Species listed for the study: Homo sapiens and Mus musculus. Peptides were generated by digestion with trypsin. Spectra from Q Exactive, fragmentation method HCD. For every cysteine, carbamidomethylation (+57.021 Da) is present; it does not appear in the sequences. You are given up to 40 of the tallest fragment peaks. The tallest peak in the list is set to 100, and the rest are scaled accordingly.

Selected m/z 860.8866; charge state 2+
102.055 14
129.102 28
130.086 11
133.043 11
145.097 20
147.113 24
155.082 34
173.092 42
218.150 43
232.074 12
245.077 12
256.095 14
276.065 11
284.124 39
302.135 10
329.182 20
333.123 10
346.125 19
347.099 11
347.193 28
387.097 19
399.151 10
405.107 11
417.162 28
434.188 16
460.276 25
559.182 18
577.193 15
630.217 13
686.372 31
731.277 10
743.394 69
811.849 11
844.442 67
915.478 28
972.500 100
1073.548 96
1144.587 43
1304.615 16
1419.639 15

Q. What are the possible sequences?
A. ATEDCATGATGPELEAK
Conf.: 99%

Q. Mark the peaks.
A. Imm-E (102.06), y(1)-H2O (129.10), y(1)-NH3 (130.09), Imm-C(cam) (133.04), a(2) (145.10), y(1) (147.11), b(2)-H2O (155.08), b(2) (173.09), y(2) (218.15), internal CA (232.07), internal ED (245.08), internal DC (276.07), b(3)-H2O (284.12), b(3) (302.14), y(3)-H2O (329.18), internal CAT (333.12), internal TED (346.13), y(3) (347.19), internal EDC-H2O (387.10), b(4)-H2O (399.15), internal EDC (405.11), b(4) (417.16), y(4) (460.28), b(5)-H2O (559.18), b(5) (577.19), b(6)-H2O (630.22), y(6) (686.37), y(7) (743.39), y(8) (844.44), y(9) (915.48), y(10) (972.50), y(11) (1073.55), y(12) (1144.59), y(13) (1304.62), y(14) (1419.64)